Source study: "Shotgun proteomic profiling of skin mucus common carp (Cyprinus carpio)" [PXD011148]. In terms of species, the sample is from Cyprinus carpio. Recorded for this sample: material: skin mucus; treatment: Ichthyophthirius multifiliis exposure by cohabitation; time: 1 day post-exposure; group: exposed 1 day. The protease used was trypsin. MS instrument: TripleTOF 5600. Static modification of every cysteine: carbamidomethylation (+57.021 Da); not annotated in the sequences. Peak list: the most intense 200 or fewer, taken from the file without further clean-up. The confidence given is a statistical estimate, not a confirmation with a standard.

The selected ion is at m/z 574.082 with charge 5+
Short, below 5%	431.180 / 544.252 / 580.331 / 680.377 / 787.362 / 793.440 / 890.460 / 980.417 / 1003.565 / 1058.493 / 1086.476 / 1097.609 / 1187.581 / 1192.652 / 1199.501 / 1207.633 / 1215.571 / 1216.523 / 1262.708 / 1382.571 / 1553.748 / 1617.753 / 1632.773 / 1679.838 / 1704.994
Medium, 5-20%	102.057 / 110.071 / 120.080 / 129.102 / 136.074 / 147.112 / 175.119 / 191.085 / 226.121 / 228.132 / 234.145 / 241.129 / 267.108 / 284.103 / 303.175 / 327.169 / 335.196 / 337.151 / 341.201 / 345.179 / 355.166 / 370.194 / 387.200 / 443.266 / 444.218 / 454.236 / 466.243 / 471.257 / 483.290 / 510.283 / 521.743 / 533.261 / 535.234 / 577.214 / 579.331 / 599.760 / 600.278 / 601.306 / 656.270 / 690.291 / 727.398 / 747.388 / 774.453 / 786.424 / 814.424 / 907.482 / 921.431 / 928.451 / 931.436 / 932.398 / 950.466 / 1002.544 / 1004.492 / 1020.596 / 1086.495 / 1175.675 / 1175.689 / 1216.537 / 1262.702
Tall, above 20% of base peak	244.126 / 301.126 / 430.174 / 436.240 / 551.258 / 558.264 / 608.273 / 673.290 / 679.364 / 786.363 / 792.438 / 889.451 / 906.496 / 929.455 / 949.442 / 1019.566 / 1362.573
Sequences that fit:
1. TREGNDLYHEM[+15.9949]IESGVINLKDTTSK [very strong, 99%]
PTMs: oxidation on M11; Explained intensity: 62%; Residues whose order the peaks leave open: T1-E3, I12-E13, G15-V16
Annotation:
147.112 → y1
234.145 → y2
335.196 → y3
436.240 → y4
551.258 → y5
679.364 → y6
792.438 → y7
906.496 → y8
1019.566 → y9
510.283 → y9(2+)
1175.675 → y11
1262.702 → y12
387.200 → b3
444.218 → b4
558.264 → b5
673.290 → b6
337.151 → b6(2+)
786.363 → b7
949.442 → b8
1086.495 → b9
608.273 → b10(2+)
1362.573 → b11
129.102 → y1-H2O
533.261 → y5-H2O
889.451 → y8-NH3
1002.544 → y9-NH3
579.331 → y11-H2O(2+)
950.466 → y17-H2O(2+)
241.129 → b2-NH3
656.270 → b6-NH3
931.436 → b8-H2O
932.398 → b8-NH3
535.234 → b9-NH3(2+)
599.760 → b10-NH3(2+)
228.132 → IN internal
267.108 → HE internal
327.169 → KDT-H2O internal
345.179 → KDT internal
430.174 → YHE internal
471.257 → NLKD internal
102.057 → imm. E
110.071 → imm. H
136.074 → imm. Y
431.180 → YHE internal+i
787.362 → b7+i
793.440 → y7+i
890.460 → y8-NH3+i